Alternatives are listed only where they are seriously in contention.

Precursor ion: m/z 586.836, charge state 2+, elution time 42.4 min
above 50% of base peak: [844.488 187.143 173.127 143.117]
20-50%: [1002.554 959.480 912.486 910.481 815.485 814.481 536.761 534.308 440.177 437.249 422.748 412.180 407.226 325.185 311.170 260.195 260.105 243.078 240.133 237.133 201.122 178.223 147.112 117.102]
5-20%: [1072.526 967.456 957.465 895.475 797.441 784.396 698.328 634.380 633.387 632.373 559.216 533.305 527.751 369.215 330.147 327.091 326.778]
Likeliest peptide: GLSAPLNIPYK, highly likely
PTMs: none; Calculated mass: 1171.6601 Da; Cleavages seen: 4 of 10; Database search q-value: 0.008; Species: Mycolicibacterium smegmatis; Observed mass: 1171.657 Da; Residues whose order the peaks leave open: G1-L2, S3-A4, P5-I8, P9-Y10
Ions assigned: 143.117 a2 | 147.112 y1 | 240.133 b3-H2O | 311.170 b4-H2O | 325.185 internal PLN | 407.226 y3 | 422.748 y7++ | 844.488 y7 | 1002.554 y9

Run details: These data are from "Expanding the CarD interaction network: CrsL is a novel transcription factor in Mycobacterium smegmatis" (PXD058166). The sample is from Mycolicibacterium smegmatis. The sample: material: cells; genotype: CarD-FLAG; treatment: anhydrotetracycline induction; dose: 1 ng/mL anhydrotetracycline; time: stationary phase (24 h); medium: Middlebrook 7H9 with 0.2% glycerol and 0.05% Tween 80; extract: anti-FLAG immunoprecipitation eluate. The proteins had been digested by trypsin. Acquisition: HCD on Orbitrap Fusion Lumos.